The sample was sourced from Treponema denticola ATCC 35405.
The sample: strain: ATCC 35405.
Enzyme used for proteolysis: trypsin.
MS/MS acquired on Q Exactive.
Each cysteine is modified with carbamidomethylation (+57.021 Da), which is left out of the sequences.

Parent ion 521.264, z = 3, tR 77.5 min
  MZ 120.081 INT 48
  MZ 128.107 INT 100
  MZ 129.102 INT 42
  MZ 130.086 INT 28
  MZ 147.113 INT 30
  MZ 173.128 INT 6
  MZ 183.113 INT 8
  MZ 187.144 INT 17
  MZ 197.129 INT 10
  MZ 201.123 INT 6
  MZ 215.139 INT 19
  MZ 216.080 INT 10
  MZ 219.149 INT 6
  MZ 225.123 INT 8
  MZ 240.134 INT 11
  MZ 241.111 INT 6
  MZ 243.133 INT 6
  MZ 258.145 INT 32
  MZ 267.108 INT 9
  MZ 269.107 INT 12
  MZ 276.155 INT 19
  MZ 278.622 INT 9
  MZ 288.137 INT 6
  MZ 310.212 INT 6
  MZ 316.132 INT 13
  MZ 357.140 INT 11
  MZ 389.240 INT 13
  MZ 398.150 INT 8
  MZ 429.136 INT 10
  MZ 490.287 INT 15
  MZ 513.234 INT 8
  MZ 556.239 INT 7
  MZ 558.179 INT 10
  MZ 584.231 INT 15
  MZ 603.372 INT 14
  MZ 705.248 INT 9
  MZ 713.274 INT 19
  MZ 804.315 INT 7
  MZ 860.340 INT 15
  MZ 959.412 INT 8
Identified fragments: {"y1 +K": 147.11, "y2 +E": 276.16, "y3 +L": 389.24, "y4 +T": 490.29, "y5 +L": 603.37, "b2 +(+42.01)-IC": 316.13, "b4 +MH": 584.23, "b5 +E": 713.27, "b5++": 357.14, "b6 +F": 860.34, "b7 +V": 959.41, "y1-H2O": 129.10, "y1-NH3": 130.09, "y2-H2O": 258.15, "a1": 128.11, "a2": 288.14, "a4": 556.24, "internal LT-CO": 187.14, "internal LT-H2O": 197.13, "internal LT": 215.14, "internal LE-H2O": 225.12, "internal MH-CO": 241.11, "internal LE": 243.13, "internal HE": 267.11, "internal MH": 269.11, "internal MHE": 398.15, "internal CMH": 429.14, "internal CMHE": 558.18, "F immonium": 120.08}
First choice: (+42.01)-ICMHEFVLTLEK
Assignment confidence: good, 90%
Calculated mass: 1560.7680 Da
Share of listed intensity explained: 86%
Bond coverage: 9 of 11
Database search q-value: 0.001
Protein: Probable glycine dehydrogenase (decarboxylating) subunit 2 (gcvPB, P62031)
Observed mass: 1560.770 Da
Order not shown by the fragments: I1-C2, M3-H4